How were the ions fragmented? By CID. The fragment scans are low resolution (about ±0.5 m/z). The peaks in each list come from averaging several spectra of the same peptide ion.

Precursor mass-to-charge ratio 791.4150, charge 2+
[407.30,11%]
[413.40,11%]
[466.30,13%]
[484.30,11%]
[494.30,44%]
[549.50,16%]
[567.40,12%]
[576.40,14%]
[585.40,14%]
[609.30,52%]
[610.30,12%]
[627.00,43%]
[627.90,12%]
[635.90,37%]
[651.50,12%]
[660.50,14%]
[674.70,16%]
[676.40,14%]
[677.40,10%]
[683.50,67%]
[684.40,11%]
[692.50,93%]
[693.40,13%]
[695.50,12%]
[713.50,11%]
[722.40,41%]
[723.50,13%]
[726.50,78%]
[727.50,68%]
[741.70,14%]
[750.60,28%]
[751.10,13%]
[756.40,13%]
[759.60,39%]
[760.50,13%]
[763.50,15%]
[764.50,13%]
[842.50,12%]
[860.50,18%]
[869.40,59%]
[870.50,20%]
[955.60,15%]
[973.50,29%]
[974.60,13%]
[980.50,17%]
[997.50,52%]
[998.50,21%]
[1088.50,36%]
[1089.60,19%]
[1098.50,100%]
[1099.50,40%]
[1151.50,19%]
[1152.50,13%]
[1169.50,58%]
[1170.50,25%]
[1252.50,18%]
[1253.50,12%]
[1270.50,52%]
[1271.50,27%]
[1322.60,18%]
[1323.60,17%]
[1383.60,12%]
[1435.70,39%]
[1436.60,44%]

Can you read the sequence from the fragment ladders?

The precursor ion at m/z 791.4150 carries charge 2+, so its neutral mass is 1580.815 Da.

The y ions, taken from the C-terminus, build up from water plus a proton (19.018):
y ion 407.30: +388.28 = a gap of unknown composition
y ion 494.30: +87.00 = S
y ion 609.30: +115.00 = D
y ion 722.40: +113.10 = L/I
y ion 869.40: +147.00 = a mass that would fit F, or M(+15.99)
y ion 997.50: +128.10 = K/Q
y ion 1098.50: +101.00 = T
y ion 1169.50: +71.00 = A
y ion 1270.50: +101.00 = T
y ion 1383.60: +113.10 = L/I
From the last y ion up to MH+: 198.22 = maybe P + T, or V + V; order not shown

b series, N-terminal residue first, counted from a proton (1.007):
b ion 413.40: +412.39 = a gap of unknown composition
b ion 484.30: +70.90 = A
b ion 713.50: +229.20 = maybe D + N, or K/Q + T; order not shown
b ion 860.50: +147.00 = a mass that would fit F, or M(+15.99)
b ion 973.50: +113.00 = L/I
b ion 1088.50: +115.00 = D
b ion 1322.60: +234.10 = a gap of unknown composition
b ion 1435.70: +113.10 = L/I
Mass difference, last b ion to MH+ minus H2O: 128.11 = K/Q

Joining the ladders at b 1322.60 and y 407.30: 147.07 = a mass that would fit F, or M(+15.99)

Sequence with mass gaps: [198.22]LTAT(K/Q)[147.00]LDS[147.07]L(K/Q). Any L could be I.

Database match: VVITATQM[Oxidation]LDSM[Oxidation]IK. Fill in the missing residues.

VV weighs 198.137, for the gap of 198.22.
M[Oxidation] weighs 147.035, for the gap of 147.00.
M[Oxidation] weighs 147.035, for the gap of 147.07.
Whole peptide: calculated 1580.815 Da, measured 1580.815.

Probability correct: 99%
Identified fragments: y3 = 407.30 | b4 = 413.40 | b5-H2O = 466.30 | b5 = 484.30 | y4 = 494.30 | b6-H2O = 567.40 | b6 or y10++ = 585.40 | y5 = 609.30 | y5 isotope = 610.30 | y11++ = 635.90 | y12++ = 692.50 | b7 = 713.50 | y6 = 722.40 | y6 isotope = 723.50 | b8-H2O = 842.50 | b8 = 860.50 | y7 = 869.40 | y7 isotope = 870.50 | b9-H2O = 955.60 | b9 = 973.50 | b9 isotope = 974.60 | y8 = 997.50 | y8 isotope = 998.50 | b10 = 1088.50 | b10 isotope = 1089.60 | y9 = 1098.50 | y9 isotope = 1099.50 | y10-H2O = 1151.50 | y10 = 1169.50 | y10 isotope = 1170.50 | y11 = 1270.50 | y11 isotope = 1271.50 | b12 = 1322.60 | b12 isotope = 1323.60 | y12 = 1383.60 | b13 = 1435.70